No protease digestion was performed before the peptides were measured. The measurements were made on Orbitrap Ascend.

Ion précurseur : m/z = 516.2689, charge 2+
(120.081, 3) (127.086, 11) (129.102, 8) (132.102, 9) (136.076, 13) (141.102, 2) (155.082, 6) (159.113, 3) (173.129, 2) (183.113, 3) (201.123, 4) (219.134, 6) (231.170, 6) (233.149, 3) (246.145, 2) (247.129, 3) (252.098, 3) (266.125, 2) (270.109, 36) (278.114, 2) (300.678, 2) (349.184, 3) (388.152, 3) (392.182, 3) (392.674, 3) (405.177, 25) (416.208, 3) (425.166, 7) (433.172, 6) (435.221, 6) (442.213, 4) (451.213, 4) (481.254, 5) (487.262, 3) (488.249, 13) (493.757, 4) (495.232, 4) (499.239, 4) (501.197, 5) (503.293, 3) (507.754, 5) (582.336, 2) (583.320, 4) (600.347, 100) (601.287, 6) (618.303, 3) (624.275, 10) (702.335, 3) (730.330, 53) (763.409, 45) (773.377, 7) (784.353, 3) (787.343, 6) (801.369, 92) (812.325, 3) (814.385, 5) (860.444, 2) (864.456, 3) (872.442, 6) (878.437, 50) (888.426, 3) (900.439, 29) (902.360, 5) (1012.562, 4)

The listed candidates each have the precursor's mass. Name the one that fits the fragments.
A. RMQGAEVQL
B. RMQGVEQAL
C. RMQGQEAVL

C fits best.

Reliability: 0.99
Labelled peaks: y1 = 132.10; y2 = 231.17; b7-H2O(2+) = 392.18; b7-NH3(2+) = 392.67; b3 = 416.21; b8-NH3(2+) = 442.21; p-NH3(2+) = 507.75; b5 = 601.29; a6 = 702.34; b6 = 730.33; a7 = 773.38; b7 = 801.37; a8 = 872.44; b8 = 900.44
Probable co-eluting peptide: GPDYPRQSI (2+, m/z 516.76): b2 = 155.08; y2 = 219.13; b3 = 270.11; b4 = 433.17; y4 = 503.29; y5 = 600.35; y6 = 763.41; b7 = 814.39; y7 = 878.44